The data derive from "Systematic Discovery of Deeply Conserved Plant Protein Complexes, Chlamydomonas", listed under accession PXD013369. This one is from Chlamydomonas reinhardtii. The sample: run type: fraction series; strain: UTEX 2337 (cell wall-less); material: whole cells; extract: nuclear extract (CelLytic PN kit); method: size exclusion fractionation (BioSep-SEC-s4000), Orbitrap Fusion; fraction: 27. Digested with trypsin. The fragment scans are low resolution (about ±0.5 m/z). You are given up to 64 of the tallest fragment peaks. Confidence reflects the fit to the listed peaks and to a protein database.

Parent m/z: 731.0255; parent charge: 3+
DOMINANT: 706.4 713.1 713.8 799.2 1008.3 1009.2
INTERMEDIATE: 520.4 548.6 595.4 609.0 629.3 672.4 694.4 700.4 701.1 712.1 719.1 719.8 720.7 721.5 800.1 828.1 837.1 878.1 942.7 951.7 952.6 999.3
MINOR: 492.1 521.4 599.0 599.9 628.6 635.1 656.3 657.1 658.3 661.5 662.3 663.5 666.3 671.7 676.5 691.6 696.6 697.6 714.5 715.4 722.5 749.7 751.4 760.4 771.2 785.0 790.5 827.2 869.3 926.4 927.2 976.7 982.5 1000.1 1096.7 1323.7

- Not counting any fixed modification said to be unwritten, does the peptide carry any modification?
  Yes - oxidation on M18.

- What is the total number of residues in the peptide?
  A total of 21 residues.

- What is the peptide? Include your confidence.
  ASHSILMELLTDEGVGTM(ox)ITG, confident, 99%

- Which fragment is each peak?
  {"595.4": "y6", "599.0": "b11^2+", "694.4": "y7", "751.4": "y8", "799.2": "b15^2+", "878.1": "b17^2+", "951.7": "b18^2+", "982.5": "b9", "1008.3": "b19^2+"}

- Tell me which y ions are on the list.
  y6, y7 and y8.

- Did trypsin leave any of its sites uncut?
  Zero.